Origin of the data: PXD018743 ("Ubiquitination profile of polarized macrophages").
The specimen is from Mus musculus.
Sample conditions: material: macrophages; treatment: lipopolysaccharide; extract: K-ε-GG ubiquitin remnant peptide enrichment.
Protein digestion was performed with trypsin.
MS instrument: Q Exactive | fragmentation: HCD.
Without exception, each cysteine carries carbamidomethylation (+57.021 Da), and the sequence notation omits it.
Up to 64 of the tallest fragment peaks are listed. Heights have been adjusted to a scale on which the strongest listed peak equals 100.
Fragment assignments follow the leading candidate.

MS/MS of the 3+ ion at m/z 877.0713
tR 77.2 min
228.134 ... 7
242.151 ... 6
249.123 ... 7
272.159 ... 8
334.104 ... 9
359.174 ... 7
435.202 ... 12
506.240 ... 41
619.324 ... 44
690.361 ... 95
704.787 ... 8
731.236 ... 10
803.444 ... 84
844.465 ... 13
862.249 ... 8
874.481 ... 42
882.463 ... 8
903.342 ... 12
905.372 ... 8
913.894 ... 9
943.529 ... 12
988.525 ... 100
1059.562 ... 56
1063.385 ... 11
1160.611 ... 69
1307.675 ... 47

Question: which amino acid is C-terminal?
Arginine (R)

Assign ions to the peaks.
242.151 = internal LQ, 249.123 = internal FT, 334.104 = b_3, 435.202 = y_3, 506.240 = y_4, 619.324 = y_5, 690.361 = y_6, 803.444 = y_7, 874.481 = y_8, 905.372 = b_15-NH3²⁺, 913.894 = b_15²⁺, 988.525 = y_9, 1059.562 = y_10, 1063.385 = b_8-H2O, 1160.611 = y_11, 1307.675 = y_12

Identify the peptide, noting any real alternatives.
* EGM[Oxidation]TK[GG]DECLQFTANALALAMER	confident

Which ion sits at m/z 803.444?
At m/z 803.444: y_7, corresponding to the last 7 residues (LALAMER), charge 1+.

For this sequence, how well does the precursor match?
By calculation the m/z is 877.0733, which means an error of -2.3 ppm.

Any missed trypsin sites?
No missed cleavages.